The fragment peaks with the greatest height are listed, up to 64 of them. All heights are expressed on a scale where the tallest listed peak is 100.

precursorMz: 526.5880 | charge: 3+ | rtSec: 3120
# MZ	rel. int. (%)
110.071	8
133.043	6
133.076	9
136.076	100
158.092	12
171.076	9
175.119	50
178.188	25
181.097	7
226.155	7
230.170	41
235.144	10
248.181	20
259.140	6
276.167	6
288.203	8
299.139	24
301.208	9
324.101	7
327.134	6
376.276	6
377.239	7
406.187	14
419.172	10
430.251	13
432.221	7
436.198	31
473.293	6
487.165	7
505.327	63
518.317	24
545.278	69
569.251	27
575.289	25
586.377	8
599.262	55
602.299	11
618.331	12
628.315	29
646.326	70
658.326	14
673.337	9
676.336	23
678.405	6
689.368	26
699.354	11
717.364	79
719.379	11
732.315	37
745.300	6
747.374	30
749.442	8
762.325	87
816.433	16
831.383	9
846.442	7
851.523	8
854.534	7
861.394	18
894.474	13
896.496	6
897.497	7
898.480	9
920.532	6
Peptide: (tmt)-TEDTAVYYC(cam)AR
Confidence: confident
Modified residues: a TMT 6/10/11-plex tag on the N-terminus and carbamidomethylation on C9 | Formula: C65[13C]4H105N16[15N]O23S | Monoisotopic mass: 1576.7394 Da | Cleavages seen: 7 of 10 | Measured neutral mass: 1576.742 Da | Stretches of unproven order: T1-D3, C9-A10
Peak identities: {"imm. Y": 136.076, "y1": 175.119, "whole tag": 230.170, "y5": 732.315, "b5": 747.374, "y4": 569.251, "b3": 575.289, "b4": 676.336, "y3": 406.187, "b4-H2O": 658.326, "y1-NH3": 158.092, "a5": 719.379, "y6": 831.383, "internal YYC(cam)": 487.165, "b6": 846.442, "imm. C(cam)": 133.043}
Probably mixed in: (tmt)-AEDTGIYYC(cam)TR, 3+, precursor 526.59. Ions: y2 276.167, b2 430.251, y3 436.198, b3 545.278, y4 599.262, b4 646.326, y5 762.325, b6 816.433

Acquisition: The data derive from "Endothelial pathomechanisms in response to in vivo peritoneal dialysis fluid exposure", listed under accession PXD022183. The material is from Homo sapiens. The proteins had been digested by trypsin. Spectra were acquired by HCD fragmentation; the instrument was Q Exactive.